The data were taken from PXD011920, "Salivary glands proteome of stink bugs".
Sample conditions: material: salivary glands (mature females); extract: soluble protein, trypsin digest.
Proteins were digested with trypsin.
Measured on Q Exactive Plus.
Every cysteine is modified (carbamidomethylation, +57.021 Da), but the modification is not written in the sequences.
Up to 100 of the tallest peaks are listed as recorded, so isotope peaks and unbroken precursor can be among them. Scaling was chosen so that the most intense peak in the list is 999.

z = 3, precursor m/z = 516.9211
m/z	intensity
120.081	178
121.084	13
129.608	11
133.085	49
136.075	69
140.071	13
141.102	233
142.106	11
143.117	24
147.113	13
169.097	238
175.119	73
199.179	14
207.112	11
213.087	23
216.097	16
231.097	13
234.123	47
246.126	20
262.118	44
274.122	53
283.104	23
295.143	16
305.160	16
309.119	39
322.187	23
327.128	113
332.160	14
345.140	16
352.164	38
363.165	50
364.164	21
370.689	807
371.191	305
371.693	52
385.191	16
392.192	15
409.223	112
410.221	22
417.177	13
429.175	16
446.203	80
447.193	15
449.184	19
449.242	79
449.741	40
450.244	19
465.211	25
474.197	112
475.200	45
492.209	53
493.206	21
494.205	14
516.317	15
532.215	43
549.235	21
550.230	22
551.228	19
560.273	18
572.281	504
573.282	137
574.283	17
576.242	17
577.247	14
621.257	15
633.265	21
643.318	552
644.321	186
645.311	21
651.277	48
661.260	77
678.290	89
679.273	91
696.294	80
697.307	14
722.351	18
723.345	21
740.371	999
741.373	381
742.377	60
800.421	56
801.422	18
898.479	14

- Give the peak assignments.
  175.119: y1 +R
322.187: y2 +F
409.223: y3 +S
572.281: y4 +Y
643.318: y5 +A
740.371: y6 +P
370.689: y6++
231.097: b2 +ET
345.140: b3 +N
492.209: b4 +F
696.294: b6 +FG
305.160: y2-NH3
392.192: y3-NH3
723.345: y6-NH3
213.087: b2-H2O
327.128: b3-H2O
474.197: b4-H2O
678.290: b6-H2O
679.273: b6-NH3
141.102: int PA-CO
169.097: int PA
216.097: int TN
234.123: int NF-CO
262.118: int NF
295.143: int FF
332.160: int PAY
352.164: int FFG
363.165: int TNF
120.081: F immonium
136.075: Y immonium
121.084: F immonium 13C
142.106: int PA-CO 13C
371.191: y6++ 13C
371.693: y6++ 13C2
475.200: b4-H2O 13C
573.282: y4 13C
574.283: y4 13C2
644.321: y5 13C
741.373: y6 13C
742.377: y6 13C2

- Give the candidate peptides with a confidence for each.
  * ETNFFGIPAYSFR (confidence 99%)

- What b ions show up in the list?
  b2, b3, b4 and b6.

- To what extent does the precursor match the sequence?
  With a calculated m/z of 516.9209, the error comes to +0.4 ppm.

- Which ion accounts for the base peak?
  m/z 740.371 corresponds to y6, i.e. the last 6 residues (PAYSFR), charge 1+.